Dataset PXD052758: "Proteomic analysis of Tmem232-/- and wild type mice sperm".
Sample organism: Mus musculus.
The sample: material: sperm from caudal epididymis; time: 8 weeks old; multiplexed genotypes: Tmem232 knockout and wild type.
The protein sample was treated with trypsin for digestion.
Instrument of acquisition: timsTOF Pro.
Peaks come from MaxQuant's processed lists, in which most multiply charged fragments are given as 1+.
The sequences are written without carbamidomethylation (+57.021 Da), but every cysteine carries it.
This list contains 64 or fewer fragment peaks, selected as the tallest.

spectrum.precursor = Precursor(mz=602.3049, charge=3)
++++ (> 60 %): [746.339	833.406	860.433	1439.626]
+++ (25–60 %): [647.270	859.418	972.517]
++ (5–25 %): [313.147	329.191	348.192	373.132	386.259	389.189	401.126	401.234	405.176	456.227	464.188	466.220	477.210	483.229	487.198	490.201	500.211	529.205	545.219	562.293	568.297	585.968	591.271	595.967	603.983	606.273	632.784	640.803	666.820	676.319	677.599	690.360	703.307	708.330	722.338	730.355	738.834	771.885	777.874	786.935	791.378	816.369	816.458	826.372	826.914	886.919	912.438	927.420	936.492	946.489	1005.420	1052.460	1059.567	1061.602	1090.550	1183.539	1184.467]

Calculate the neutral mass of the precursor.
Take the m/z, subtract 1.00728, multiply what remains by 3, and you get 1803.893 Da.

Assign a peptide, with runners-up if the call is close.
KMEEEVLLLEDQNSK, probability 99%

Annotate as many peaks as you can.
348.192: y3
389.189: b3
500.211: b4-H2O
591.271: y5
647.270: b5
746.339: b6
777.874: b13-NH3^2+
816.369: y7-NH3
833.406: y7
859.418: b7
946.489: y8
972.517: b8
1059.567: y9

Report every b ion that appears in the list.
b3, b5, b6, b7 and b8.

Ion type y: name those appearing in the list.
y3, y5, y7, y8 and y9.

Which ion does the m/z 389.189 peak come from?
Identity of m/z 389.189: b3 - the first 3 residues (KME), charge 1+.